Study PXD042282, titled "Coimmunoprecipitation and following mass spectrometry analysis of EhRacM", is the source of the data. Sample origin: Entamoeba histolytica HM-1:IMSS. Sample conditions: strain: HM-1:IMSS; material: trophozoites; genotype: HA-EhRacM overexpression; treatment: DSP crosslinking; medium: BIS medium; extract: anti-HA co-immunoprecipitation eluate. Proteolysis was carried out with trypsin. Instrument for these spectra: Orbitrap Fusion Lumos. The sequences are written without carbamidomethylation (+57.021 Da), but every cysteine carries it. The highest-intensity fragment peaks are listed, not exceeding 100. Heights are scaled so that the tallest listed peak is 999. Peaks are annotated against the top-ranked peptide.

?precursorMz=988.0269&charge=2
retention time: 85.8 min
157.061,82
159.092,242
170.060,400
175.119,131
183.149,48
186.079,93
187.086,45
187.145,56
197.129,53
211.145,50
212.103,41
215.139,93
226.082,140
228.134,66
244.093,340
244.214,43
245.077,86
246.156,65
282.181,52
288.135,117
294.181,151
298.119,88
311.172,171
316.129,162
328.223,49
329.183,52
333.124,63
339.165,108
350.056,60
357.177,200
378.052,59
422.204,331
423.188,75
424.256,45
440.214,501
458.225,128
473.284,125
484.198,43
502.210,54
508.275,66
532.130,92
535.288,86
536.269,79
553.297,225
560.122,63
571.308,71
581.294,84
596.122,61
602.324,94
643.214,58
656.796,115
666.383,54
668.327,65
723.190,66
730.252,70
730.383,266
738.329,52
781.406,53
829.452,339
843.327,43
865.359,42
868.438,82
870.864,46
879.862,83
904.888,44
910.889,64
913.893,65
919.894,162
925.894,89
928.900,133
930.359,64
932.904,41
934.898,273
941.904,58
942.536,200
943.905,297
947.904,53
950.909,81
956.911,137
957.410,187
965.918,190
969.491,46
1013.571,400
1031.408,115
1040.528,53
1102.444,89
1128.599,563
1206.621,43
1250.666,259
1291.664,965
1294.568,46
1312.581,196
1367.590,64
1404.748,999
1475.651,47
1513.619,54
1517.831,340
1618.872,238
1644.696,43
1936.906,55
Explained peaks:
ion	m/z
y_1	175.119
y_2	246.156
y_4	473.284
y_5	602.324
y_6	730.383
y_7	829.452
y_8	942.536
y_9	1013.571
y_10	1128.599
y_11	1291.664
y_12	1404.748
y_13	1517.831
y_14	1618.872
b_2	244.093
b_3	357.177
b_4	458.225
b_5	571.308
b_2-H2O	226.082
b_3-H2O	339.165
b_4-H2O	440.214
b_5-H2O	553.297
b_6-H2O	666.383
a_3	329.183
internal LT-CO	187.145
internal LT-H2O	197.129
internal LT	215.139
internal NL	228.134
internal LTI	328.223
Top candidate: ENLTILYDALVQENIAR
Estimated confidence: 99%
Modified residues: none | Molecular formula: C87H143N23O29 | Calculated monoisotopic mass: 1974.0422 Da | Precursor error: -1.5 ppm | Explained intensity: 50% | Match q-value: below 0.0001 | Protein match: Proteasome regulatory subunit, putative (EHI_182600, C4LV41) | Species: Entamoeba histolytica